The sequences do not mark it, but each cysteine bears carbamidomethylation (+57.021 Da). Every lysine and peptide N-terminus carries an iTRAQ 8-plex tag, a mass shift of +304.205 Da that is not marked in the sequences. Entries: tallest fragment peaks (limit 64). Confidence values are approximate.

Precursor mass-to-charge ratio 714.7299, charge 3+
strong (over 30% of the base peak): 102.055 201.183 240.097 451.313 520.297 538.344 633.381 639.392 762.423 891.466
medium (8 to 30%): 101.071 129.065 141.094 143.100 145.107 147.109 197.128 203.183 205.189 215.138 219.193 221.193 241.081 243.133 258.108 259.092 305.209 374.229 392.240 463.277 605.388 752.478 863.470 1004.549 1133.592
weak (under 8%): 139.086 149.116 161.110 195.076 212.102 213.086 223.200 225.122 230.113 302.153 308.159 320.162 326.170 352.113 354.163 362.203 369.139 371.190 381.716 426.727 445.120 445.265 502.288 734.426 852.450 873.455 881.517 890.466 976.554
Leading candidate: SAGLEEIEQELTSK
Certainty: 0.99
Calculated mass: 2141.1677 Da
Precursor error: +0.1 ppm
Bond coverage: 13 of 13
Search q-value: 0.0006
Neutral mass: 2141.168 Da
Ions assigned: 101.071 -> imm(Q) | 102.055 -> imm(E) | 129.065 -> internal AG | 197.128 -> internal LT-H2O | 215.138 -> internal LT | 225.122 -> internal LE-H2O | 230.113 -> internal EQ-CO | 240.097 -> internal EQ-H2O | 241.081 -> internal EE-H2O | 243.133 -> internal LE | 258.108 -> internal EQ | 259.092 -> internal EE | 305.209 -> whole tag | 371.190 -> internal IEQ | 392.240 -> b1 | 445.265 -> b2-H2O | 451.313 -> y1 | 463.277 -> b2 | 502.288 -> b3-H2O | 520.297 -> b3 | 538.344 -> y2 | 605.388 -> a4 | 633.381 -> b4 | 639.392 -> y3 | 734.426 -> a5 | 752.478 -> y4 | 762.423 -> b5 | 863.470 -> a6 | 873.455 -> b6-H2O | 881.517 -> y5 | 891.466 -> b6 | 976.554 -> a7 | 1004.549 -> b7 | 1133.592 -> b8

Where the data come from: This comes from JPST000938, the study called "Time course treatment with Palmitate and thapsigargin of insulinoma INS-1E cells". Species of origin: Rattus rattus. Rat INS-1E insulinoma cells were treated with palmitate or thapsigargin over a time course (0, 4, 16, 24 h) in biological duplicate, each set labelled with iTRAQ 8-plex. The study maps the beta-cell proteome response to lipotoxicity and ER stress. Sample conditions: material: INS-1E insulinoma cells; strain: INS-1E. The proteins had been digested by trypsin. Which instrument and fragmentation? LTQ Orbitrap Velos and HCD.